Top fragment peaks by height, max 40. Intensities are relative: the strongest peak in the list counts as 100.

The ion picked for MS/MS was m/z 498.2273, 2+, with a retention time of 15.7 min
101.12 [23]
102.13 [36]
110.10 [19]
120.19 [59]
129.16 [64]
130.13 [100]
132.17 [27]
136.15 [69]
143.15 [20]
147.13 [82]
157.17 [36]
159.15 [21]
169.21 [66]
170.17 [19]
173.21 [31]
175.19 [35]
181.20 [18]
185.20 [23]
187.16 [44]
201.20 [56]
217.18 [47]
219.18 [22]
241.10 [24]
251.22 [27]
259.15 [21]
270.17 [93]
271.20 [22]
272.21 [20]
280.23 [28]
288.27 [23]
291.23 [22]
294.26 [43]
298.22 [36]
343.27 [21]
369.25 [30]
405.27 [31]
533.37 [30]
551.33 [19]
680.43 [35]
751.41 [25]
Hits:
- EWEEQFK | confident, 98%
Modifications: none
Molecular formula: C46H62N10O15
Mass error: +0.4 ppm
Bond coverage: 4 of 6
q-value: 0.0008
Protein's organism: Apis mellifera
Neutral mass: 994.440 Da
Assigned peaks: {"y1": 147.13, "y1-H2O": 129.16, "immonium F": 120.19, "y2": 294.26, "b2-H2O": 298.22, "a1": 102.13, "y5": 680.43, "y4-H2O": 533.37, "a2": 288.27, "immonium W": 159.15, "y4": 551.33}

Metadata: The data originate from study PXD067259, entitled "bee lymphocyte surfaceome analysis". The specimen is from Apis mellifera. Sample conditions: material: hemocytes; extract: cell-surface tryptic shaving peptides. Digest: trypsin. Precursors were fragmented using HCD; instrument: Orbitrap Exploris 240. Fragment m/z values are accurate only to about 0.5.